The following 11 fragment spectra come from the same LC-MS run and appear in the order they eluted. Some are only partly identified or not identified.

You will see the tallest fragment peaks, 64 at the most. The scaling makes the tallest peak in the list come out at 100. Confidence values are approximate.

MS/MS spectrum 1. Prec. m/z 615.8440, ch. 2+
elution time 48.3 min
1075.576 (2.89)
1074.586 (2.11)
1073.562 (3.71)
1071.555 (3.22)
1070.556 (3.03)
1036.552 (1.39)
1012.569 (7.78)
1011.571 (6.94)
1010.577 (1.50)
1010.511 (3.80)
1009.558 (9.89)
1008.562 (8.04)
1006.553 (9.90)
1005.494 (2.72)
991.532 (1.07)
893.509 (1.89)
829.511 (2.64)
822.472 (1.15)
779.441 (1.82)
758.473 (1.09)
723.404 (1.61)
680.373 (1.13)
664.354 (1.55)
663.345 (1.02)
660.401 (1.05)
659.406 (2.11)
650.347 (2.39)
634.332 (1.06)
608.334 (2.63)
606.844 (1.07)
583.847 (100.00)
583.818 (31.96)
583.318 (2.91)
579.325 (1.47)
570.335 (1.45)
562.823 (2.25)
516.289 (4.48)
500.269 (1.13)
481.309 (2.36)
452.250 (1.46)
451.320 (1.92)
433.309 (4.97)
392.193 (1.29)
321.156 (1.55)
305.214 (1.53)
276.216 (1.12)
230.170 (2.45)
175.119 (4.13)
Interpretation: [TMTpro]-M[Oxidation]VTAVAYR, 0.90
Mods: a TMTpro tag on the N-terminus and oxidation on M1; Share of listed intensity explained: 49%; Residues whose order the peaks leave open: none
Ions assigned: y1+ (175.119), tag ion (305.214), y2-NH3+ (321.156), y3-NH3+ (392.193), b1+ (452.250), y5+ (579.325), p-CH4SO++ (583.847), p-H2O++ (606.844), b4-CH4SO+ (659.406), y6-NH3+ (663.345), y6+ (680.373), b4+ (723.404), b5-CH4SO+ (758.473), y7+ (779.441), b5+ (822.472), b6-CH4SO+ (829.511), b6+ (893.509)

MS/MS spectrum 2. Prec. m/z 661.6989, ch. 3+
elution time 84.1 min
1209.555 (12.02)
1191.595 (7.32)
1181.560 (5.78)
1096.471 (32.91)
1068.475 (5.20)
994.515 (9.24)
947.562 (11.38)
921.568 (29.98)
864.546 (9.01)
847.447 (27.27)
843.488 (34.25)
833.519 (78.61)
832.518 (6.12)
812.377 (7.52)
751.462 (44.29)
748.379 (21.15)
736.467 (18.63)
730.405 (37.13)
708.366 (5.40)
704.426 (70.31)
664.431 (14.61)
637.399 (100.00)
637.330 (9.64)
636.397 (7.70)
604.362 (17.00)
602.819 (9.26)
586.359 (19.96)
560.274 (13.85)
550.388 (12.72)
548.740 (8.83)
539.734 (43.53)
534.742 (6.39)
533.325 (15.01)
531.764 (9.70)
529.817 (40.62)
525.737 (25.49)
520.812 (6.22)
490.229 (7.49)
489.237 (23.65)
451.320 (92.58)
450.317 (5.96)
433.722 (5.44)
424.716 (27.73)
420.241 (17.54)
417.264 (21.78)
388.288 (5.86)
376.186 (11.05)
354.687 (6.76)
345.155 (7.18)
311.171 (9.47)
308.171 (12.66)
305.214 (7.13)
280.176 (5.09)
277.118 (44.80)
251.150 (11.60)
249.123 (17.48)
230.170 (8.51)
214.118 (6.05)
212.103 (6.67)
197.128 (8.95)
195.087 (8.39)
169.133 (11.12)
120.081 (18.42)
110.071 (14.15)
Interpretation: [TMTpro]-DLAGC[Trioxidation]IHGLSNVK[TMTpro], 0.90
Mods: a TMTpro tag on the N-terminus, trioxidation on C5 and a TMTpro tag on K13; Share of listed intensity explained: 31%; Residues whose order the peaks leave open: G4-C5
Ions assigned: imm. H (110.071), tag ion (305.214), IHG internal (308.171), b1+ (420.241), y1+ (451.320), y7-H2O++ (520.812), y7++ (529.817), b7++ (531.764), b2+ (533.325), y2+ (550.388), b8++ (560.274), y8++ (586.359), b3+ (604.362), y3+ (664.431), y4+ (751.462), b5+ (812.377), y5+ (864.546), y6+ (921.568)

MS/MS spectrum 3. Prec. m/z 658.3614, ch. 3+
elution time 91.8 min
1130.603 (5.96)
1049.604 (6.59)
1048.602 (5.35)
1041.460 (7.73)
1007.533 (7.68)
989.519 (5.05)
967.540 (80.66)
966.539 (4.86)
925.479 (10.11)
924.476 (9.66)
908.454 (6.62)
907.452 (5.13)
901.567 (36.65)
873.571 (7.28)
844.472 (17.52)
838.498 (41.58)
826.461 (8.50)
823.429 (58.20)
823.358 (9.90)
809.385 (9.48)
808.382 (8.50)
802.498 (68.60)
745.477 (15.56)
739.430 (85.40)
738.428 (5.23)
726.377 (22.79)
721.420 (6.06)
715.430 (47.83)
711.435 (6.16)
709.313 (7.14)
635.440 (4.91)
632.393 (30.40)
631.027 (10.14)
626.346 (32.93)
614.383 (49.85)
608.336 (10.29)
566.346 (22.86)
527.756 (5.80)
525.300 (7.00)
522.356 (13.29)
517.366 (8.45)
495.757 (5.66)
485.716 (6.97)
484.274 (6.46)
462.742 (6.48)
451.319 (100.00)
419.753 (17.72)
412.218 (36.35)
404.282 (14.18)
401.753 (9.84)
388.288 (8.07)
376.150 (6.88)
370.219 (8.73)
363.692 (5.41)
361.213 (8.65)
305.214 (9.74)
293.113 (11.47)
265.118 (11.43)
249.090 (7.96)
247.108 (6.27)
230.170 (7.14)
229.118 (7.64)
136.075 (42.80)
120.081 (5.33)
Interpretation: [TMTpro]-VIDLGVM[Oxidation]TPC[Carbamidomethyl]DK[TMTpro] with an M+1 precursor, 0.99
Mods: a TMTpro tag on the N-terminus, oxidation on M7, carbamidomethylation on C10 and a TMTpro tag on K12; Share of listed intensity explained: 47%; Residues whose order the peaks leave open: none
Ions assigned: ID internal (229.118), M[Oxidation]T internal (249.090), tag ion (305.214), y3++ (363.692), b1+ (404.282), y4++ (412.218), y1+ (451.319), y5++ (462.742), b2+ (517.366), y2+ (566.346), b3-H2O+ (614.383), b3+ (632.393), y3+ (726.377), b4+ (745.477), b5+ (802.498), y4+ (823.429), a6+ (873.571), b6+ (901.567), y5-NH3+ (907.452), y5-NH3+ 13C (908.454), y5+ (924.476), y5+ 13C (925.479), b7+ (1048.602), b7+ 13C (1049.604)

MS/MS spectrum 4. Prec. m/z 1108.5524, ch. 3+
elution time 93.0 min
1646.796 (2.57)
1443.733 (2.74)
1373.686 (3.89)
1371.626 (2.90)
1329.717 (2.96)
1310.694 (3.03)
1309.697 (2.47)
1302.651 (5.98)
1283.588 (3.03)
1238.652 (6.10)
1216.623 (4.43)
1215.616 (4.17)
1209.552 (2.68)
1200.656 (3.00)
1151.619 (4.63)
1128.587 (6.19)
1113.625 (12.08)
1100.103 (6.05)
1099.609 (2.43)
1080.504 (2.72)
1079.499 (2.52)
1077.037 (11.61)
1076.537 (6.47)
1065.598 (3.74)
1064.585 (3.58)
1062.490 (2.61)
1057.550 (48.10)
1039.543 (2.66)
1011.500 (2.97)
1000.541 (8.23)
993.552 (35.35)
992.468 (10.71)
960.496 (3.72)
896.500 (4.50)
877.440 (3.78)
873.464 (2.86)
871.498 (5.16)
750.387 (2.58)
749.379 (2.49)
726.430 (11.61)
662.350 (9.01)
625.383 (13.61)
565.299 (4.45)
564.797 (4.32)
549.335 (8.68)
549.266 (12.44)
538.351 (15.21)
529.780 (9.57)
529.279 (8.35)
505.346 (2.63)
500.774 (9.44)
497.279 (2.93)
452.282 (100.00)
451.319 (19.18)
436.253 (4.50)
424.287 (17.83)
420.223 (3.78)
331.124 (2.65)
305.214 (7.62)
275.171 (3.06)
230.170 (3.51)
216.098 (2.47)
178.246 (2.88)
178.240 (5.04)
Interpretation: [TMTpro]-FPPPQELSQDSFGSQASSAPSM[Oxidation]TSSK[TMTpro] with an M+1 precursor, 0.98
Mods: a TMTpro tag on the N-terminus, oxidation on M22 and a TMTpro tag on K26; Share of listed intensity explained: 80%; Residues whose order the peaks leave open: P3-Q5, Q9-D10, S11-Q15
Ions assigned: SQ internal (216.098), tag ion (305.214), SQD internal (331.124), PPPQ internal (420.223), a1+ (424.287), y1+ (451.319), b1+ (452.282), y7-CH4SO++ (497.279), y7++ (529.279), y7++ 13C (529.780), y2+ (538.351), PPPQE internal (549.266), b2+ (549.335), y8++ (564.797), PPQEL internal (565.299), y3+ (625.383), PPPQEL internal (662.350), y4+ (726.430), b5+ (871.498), y5+ (873.464), y6-CH4SO+ (896.500), y6+ (960.496), y7-CH4SO+ (993.552), b6+ (1000.541), y7-H2O+ (1039.543), y7+ (1057.550), y8-CH4SO+ (1064.585), b7+ (1113.625), y8+ (1128.587), y9-CH4SO+ (1151.619), b8+ (1200.656), y9+ (1215.616), y9+ 13C (1216.623), y10-CH4SO+ (1238.652), y10+ (1302.651), y11-CH4SO+ (1309.697), b9-H2O+ (1310.694), y11+ (1373.686), b10+ (1443.733)

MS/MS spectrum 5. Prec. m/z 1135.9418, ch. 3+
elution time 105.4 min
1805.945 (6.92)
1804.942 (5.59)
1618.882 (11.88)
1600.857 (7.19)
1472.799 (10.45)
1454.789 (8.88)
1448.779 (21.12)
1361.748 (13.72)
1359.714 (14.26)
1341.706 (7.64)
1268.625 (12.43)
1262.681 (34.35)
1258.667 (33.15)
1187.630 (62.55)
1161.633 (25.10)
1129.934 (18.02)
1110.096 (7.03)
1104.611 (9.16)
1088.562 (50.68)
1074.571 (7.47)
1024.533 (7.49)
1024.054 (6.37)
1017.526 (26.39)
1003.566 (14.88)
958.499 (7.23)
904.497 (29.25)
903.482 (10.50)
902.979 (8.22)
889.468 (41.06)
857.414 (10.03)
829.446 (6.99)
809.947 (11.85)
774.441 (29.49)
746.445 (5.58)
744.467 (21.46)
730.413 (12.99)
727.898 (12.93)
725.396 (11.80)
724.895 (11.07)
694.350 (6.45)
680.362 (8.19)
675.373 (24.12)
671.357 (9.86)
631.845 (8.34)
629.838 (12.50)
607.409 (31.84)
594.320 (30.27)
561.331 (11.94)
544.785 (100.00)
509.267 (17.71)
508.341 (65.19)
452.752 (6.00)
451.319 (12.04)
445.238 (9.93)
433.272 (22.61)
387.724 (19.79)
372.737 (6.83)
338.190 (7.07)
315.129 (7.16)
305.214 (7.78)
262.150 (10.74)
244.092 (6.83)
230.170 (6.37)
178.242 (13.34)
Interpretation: [TMTpro]-QQNVDQAVATLQGEGLSVTGTVC[Carbamidomethyl]HVGK[TMTpro] with an M+1 precursor, 0.99
Mods: a TMTpro tag on the N-terminus, carbamidomethylation on C23 and a TMTpro tag on K27; Share of listed intensity explained: 70%; Residues whose order the peaks leave open: G13-E14, G15-L16
Ions assigned: DQ internal (244.092), tag ion (305.214), DQA internal (315.129), y4++ (372.737), b1+ (433.272), y1+ (451.319), y5++ (452.752), y2+ (508.341), b2+ (561.331), y3+ (607.409), y9++ (631.845), b3+ (675.373), y11++ (724.895), y11++ 13C (725.396), y4+ (744.467), a4+ (746.445), b4+ (774.441), y13++ (809.947), b5+ (889.468), y15++ (902.979), y15++ 13C (903.482), y5+ (904.497), y16-NH3++ (958.499), y6+ (1003.566), b6+ (1017.526), b7+ (1088.562), y7+ (1104.611), p-NH3+++ (1129.934), y8+ (1161.633), b8+ (1187.630), b9+ (1258.667), y9+ (1262.681), b10-H2O+ (1341.706), b10+ (1359.714), y10+ (1361.748), y11+ (1448.779), b11-H2O+ (1454.789), b11+ (1472.799), b12+ (1600.857), y13+ (1618.882), y15+ (1804.942), y15+ 13C (1805.945)

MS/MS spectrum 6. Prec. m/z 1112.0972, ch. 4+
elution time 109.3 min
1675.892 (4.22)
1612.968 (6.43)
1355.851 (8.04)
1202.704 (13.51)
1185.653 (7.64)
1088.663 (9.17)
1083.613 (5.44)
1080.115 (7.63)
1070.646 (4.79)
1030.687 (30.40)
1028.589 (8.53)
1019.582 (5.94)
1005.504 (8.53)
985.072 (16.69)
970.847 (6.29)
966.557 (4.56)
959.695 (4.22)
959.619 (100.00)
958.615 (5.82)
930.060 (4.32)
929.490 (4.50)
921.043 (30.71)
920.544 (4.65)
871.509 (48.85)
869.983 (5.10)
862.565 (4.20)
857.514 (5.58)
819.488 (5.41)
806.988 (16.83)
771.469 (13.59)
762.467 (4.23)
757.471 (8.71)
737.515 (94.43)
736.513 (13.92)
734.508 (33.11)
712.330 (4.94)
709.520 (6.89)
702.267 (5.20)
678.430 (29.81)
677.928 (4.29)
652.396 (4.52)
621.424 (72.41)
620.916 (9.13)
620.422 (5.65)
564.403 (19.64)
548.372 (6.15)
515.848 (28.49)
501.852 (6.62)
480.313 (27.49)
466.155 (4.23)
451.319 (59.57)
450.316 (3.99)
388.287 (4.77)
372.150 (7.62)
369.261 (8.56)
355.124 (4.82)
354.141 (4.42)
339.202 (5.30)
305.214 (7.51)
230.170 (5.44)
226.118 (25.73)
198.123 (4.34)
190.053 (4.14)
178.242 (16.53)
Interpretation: [TMTpro]-K[TMTpro]PPVPLDWAEVQSQGEETNASDQQNEPQLGLK[TMTpro], 0.90
Mods: a TMTpro tag on the N-terminus, a TMTpro tag on K1 and a TMTpro tag on K32; Share of listed intensity explained: 82%; Residues whose order the peaks leave open: P2-V4, P5-L6, Q14-E16, E17-Q24
Ions assigned: PQ-CO internal (198.123), PQ internal (226.118), tag ion (305.214), PQL internal (339.202), b1++ (369.261), DQQ internal (372.150), y1+ (451.319), y6++ (480.313), b4++ (515.848), y2+ (564.403), b6++ (620.916), y3+ (621.424), b7++ (678.430), a1+ (709.520), PLDWAE internal (712.330), y4+ (734.508), b1+ (737.515), b8-H2O++ (762.467), b8++ (771.469), b9++ (806.988), y5+ (862.565), b10++ (871.509), b11++ (921.043), y6+ (959.619), b12++ (985.072), b13-H2O++ (1019.582), b13++ (1028.589), b4+ (1030.687), y7-H2O+ (1070.646), b14-H2O++ (1083.613), y7+ (1088.663), b16++ (1185.653), y8+ (1202.704), b7+ (1355.851), b9+ (1612.968)

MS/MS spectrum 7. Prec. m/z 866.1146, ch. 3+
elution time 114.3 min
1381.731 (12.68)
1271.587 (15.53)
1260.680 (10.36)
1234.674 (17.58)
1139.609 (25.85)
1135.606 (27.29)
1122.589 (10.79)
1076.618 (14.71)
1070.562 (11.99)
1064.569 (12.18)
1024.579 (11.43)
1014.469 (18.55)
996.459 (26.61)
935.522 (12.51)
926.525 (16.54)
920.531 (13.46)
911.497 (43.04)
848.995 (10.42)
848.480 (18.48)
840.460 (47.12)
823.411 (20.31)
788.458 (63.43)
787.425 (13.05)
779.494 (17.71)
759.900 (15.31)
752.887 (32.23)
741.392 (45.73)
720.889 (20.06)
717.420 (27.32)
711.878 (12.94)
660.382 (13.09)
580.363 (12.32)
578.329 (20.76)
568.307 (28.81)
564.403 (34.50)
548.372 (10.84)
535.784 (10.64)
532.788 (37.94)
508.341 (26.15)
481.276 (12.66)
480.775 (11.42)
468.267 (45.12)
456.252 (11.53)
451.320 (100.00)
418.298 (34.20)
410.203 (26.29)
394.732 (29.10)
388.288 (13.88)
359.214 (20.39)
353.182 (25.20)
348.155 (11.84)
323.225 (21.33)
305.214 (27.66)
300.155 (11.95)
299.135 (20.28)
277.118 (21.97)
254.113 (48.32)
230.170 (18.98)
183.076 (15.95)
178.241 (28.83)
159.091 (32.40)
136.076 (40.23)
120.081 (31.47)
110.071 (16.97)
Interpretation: [TMTpro]-EGTYDGSWALADVM[Oxidation]SQLK[TMTpro] with an M+1 precursor, 0.85
Mods: a TMTpro tag on the N-terminus, oxidation on M14 and a TMTpro tag on K18; Share of listed intensity explained: 22%; Residues whose order the peaks leave open: E1-S7, W8-A9, L10-V13, S15-Q16
Ions assigned: imm. Y (136.076), imm. W (159.091), tag ion (305.214), y1+ (451.320), y2+ (564.403), y4+ (779.494), y5+ (926.525), b7-H2O+ (996.459), b7+ (1014.469), b9+ (1271.587)

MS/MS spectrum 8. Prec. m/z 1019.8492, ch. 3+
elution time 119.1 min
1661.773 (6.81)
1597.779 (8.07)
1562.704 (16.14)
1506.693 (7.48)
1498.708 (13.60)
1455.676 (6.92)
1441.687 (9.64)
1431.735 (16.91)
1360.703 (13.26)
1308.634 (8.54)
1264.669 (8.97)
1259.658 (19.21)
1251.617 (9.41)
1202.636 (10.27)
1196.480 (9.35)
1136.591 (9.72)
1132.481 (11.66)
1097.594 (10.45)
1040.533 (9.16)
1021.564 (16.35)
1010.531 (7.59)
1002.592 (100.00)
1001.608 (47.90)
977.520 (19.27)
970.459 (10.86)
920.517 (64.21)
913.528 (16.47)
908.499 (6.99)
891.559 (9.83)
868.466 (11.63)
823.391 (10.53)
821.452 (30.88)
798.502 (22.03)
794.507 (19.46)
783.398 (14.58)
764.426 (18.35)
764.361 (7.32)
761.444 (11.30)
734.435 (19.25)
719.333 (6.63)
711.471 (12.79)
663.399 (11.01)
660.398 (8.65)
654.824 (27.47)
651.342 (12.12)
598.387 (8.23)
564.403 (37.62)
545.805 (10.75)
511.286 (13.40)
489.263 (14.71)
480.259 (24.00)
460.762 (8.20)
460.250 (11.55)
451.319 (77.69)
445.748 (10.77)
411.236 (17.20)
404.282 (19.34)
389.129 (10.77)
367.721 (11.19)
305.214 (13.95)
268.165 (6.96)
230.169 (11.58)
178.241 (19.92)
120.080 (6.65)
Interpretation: [TMTpro]-SSLAASSSLSSIVGPLVEM[Oxidation]NTNEAESR with an M+1 precursor, 0.60
Ions assigned: tag ion (305.214), b4+ (663.399), b5+ (734.435), b7+ (908.499), b8-H2O+ (977.520), y10-CH4SO+ (1132.481), y10+ (1196.480), b11-H2O+ (1264.669), y13-CH4SO+ (1441.687), y14-CH4SO+ (1498.708), y14+ (1562.704), y15-CH4SO+ (1597.779), y15+ (1661.773)

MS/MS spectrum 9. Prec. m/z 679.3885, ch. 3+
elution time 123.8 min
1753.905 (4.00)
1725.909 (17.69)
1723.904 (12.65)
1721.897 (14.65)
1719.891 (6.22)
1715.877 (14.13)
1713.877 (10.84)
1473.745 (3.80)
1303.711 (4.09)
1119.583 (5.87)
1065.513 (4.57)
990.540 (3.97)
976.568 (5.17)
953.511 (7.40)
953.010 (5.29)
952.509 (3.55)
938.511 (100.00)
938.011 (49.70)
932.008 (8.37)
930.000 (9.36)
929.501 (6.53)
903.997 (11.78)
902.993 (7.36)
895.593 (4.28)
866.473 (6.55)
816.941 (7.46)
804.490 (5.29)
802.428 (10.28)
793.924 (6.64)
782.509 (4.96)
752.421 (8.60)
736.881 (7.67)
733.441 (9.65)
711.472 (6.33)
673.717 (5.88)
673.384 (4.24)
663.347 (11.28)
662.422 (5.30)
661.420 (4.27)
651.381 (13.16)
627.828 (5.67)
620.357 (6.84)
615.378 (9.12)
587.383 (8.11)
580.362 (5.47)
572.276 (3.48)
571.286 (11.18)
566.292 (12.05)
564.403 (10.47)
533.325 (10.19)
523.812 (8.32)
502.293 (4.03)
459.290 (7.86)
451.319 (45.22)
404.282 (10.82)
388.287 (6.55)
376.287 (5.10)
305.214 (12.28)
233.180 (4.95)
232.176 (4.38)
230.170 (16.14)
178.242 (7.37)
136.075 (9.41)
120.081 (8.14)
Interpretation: [TMTpro]-VESLQEEIAFLK[TMTpro] with a sodium ion in place of a proton (+21.982 Da) (unlocalised), 0.90
Ions assigned: imm. F (120.081), tag ion (305.214), a1+ (376.287), b1+ (404.282), y1+ (451.319), y6++ (523.812), b2+ (533.325), y2+ (564.403), b3+ (620.357), p-H2O+++ (673.384), p-NH3+++ (673.717), y3+ (711.472), b4+ (733.441), y10++ (752.421), y4+ (782.509), y11++ (816.941), y5+ (895.593), b6+ (990.540), y8+ (1303.711)

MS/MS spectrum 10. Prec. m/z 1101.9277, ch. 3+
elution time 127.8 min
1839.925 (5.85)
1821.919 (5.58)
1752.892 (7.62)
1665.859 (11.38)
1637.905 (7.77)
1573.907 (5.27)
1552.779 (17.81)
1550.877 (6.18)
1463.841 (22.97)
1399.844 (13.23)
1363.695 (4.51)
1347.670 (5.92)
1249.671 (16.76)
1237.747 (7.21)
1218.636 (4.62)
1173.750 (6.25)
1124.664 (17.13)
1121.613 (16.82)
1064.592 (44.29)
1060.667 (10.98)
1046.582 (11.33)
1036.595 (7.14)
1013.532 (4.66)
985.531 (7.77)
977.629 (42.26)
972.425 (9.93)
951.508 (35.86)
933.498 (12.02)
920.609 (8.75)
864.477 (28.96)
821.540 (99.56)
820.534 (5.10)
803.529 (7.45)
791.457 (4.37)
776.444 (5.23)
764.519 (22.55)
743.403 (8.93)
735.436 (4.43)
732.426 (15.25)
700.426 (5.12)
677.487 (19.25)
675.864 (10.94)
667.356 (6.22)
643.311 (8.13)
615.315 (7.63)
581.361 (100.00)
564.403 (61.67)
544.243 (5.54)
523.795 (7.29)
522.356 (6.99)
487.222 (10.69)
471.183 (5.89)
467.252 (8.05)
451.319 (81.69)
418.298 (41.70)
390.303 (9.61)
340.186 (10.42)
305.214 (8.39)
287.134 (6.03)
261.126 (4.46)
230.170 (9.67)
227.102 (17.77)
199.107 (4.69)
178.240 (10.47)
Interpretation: [TMTpro]-LYPGESIGQTSDISSPELM[Oxidation]GVGSLLK[TMTpro] with an M+1 precursor, 0.99
Mods: a TMTpro tag on the N-terminus, oxidation on M19 and a TMTpro tag on K26; Share of listed intensity explained: 86%; Residues whose order the peaks leave open: P3-G4, T10-D12, P16-E17
Ions assigned: PE-CO internal (199.107), PE internal (227.102), LM[Oxidation] internal (261.126), GQT internal (287.134), tag ion (305.214), PEL internal (340.186), a1+ (390.303), b1+ (418.298), y1+ (451.319), PELM[Oxidation] internal (487.222), PELM[Oxidation]G internal (544.243), y2+ (564.403), b2+ (581.361), PELM[Oxidation]GV internal (643.311), y3+ (677.487), y11-CH4SO++ (700.426), y11++ (732.426), b4+ (735.436), y4+ (764.519), y5-H2O+ (803.529), y5+ (821.540), b5+ (864.477), y6+ (920.609), b6+ (951.508), y7+ (977.629), a7+ (1036.595), b7-H2O+ (1046.582), y8-CH4SO+ (1060.667), b7+ (1064.592), b8+ (1121.613), y8+ (1124.664), y9-CH4SO+ (1173.750), y9+ (1237.747), b9+ (1249.671), y11-CH4SO+ (1399.844), y11+ (1463.841), y12+ (1550.877), b12+ (1552.779), y13-CH4SO+ (1573.907), y13+ (1637.905), b13+ (1665.859), b14+ (1752.892), b15-H2O+ (1821.919), b15+ (1839.925)

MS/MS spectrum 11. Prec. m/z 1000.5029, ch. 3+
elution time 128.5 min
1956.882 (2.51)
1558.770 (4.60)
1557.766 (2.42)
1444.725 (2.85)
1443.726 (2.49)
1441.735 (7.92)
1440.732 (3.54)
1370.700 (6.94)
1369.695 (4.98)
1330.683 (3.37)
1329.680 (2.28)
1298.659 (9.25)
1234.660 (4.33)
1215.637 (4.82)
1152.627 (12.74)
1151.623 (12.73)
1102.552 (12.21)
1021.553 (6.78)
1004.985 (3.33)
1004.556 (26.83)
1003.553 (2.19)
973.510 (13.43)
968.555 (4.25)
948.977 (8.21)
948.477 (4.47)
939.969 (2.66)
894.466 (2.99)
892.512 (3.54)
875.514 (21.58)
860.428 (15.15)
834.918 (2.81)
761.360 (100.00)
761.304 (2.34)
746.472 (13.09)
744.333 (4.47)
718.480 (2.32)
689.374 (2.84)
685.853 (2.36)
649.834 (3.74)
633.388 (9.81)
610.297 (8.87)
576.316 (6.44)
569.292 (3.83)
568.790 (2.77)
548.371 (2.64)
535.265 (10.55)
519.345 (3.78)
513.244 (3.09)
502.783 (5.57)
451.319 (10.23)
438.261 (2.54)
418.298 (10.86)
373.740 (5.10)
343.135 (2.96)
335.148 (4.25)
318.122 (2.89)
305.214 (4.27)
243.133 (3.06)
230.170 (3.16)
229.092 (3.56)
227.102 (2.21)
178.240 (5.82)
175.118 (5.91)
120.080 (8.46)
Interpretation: [TMTpro]-LTNLEEFM[Oxidation]AANNNLELVPESLC[Carbamidomethyl]R with an M+2 precursor, 0.95
Mods: a TMTpro tag on the N-terminus, oxidation on M8 and carbamidomethylation on C22; Share of listed intensity explained: 76%; Residues whose order the peaks leave open: P18-E19, S20-L21
Ions assigned: imm. F (120.080), y1+ (175.118), PE internal (227.102), NN internal (229.092), LE internal (243.133), tag ion (305.214), y2-NH3+ (318.122), y2+ (335.148), NNN internal (343.135), b1+ (418.298), b2+ (519.345), y4+ (535.265), b3+ (633.388), a4+ (718.480), y6-NH3+ (744.333), b4+ (746.472), y6+ (761.360), y7+ (860.428), b5+ (875.514), y8+ (973.510), b6+ (1004.556), y9+ (1102.552), b7+ (1151.623), b7+ 13C (1152.627), y10+ (1215.637), b8-CH4SO+ (1234.660), b8+ (1298.659), y11+ (1329.680), y11+ 13C (1330.683), b9+ (1369.695), b9+ 13C (1370.700), b10+ (1440.732), b10+ 13C (1441.735), y12+ (1443.726), y12+ 13C (1444.725), y13+ (1557.766), y13+ 13C (1558.770)

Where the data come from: Derived from Homo sapiens. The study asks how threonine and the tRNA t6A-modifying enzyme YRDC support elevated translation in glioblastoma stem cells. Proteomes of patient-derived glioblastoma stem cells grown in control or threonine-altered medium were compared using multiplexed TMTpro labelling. Sample conditions: strain: GSC456; material: glioblastoma stem cells; health: glioblastoma; fraction: 04. Digest: trypsin. Spectra were acquired by HCD fragmentation; the instrument was Orbitrap Fusion Lumos.